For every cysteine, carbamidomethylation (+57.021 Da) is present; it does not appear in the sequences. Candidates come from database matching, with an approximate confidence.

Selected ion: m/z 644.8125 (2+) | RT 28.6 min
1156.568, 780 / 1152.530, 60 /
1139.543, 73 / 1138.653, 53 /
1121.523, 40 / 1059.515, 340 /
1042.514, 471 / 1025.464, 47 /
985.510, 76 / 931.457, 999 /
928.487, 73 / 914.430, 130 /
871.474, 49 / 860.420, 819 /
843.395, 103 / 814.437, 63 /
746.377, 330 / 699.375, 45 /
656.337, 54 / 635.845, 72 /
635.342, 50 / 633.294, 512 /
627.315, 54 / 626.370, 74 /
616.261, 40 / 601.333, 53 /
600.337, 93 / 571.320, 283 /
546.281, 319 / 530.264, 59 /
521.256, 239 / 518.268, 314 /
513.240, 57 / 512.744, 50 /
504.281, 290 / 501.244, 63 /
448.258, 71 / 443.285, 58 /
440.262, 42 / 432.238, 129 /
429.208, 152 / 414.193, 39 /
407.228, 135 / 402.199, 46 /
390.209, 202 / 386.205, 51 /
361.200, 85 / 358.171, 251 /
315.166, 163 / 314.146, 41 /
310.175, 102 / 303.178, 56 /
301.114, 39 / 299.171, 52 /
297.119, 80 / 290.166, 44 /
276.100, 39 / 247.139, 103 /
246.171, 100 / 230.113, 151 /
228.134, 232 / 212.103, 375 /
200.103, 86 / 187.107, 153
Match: (carb)-SVQANLDQSQR
Estimated confidence: confident
Modifications: carbamylation on the N-terminus | Molecular formula: C50H85N19O21 | Monoisotopic mass: 1287.6167 Da | Share of listed intensity explained: 54% | Cleavages seen: 8 of 10 | Protein match: Inverted formin-2 (INF2, Q27J81) | Position in protein: 359-369 | Neutral mass: 1287.610 Da
Labelled peaks:
m/z 931.457: y(8)+
m/z 860.420: y(7)+
m/z 633.294: y(5)+
m/z 212.103: b(2)-H2O+
m/z 1059.515: y(9)+
m/z 746.377: y(6)+
m/z 518.268: y(4)+
m/z 358.171: b(3)+
m/z 521.256: y(9)-H2O++
m/z 228.134: int. VQ
m/z 390.209: y(3)+
m/z 429.208: b(4)+
m/z 230.113: b(2)+
m/z 914.430: y(8)-NH3+
m/z 843.395: y(7)-NH3+
m/z 200.103: int. QA
m/z 501.244: y(4)-NH3+
m/z 530.264: y(9)++
m/z 303.178: y(2)+
m/z 656.337: b(6)+
m/z 299.171: int. VQA
m/z 314.146: int. QAN
m/z 616.261: y(5)-NH3+

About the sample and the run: The specimen is from Homo sapiens. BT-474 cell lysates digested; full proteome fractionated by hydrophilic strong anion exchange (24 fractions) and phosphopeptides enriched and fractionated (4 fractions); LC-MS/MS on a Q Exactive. Experimental condition: strain: BT-474; material: cultured breast cancer cells; extract: full proteome, hydrophilic strong anion exchange fractionation; fraction: 4. Digested with trypsin. Fragmentation type: HCD.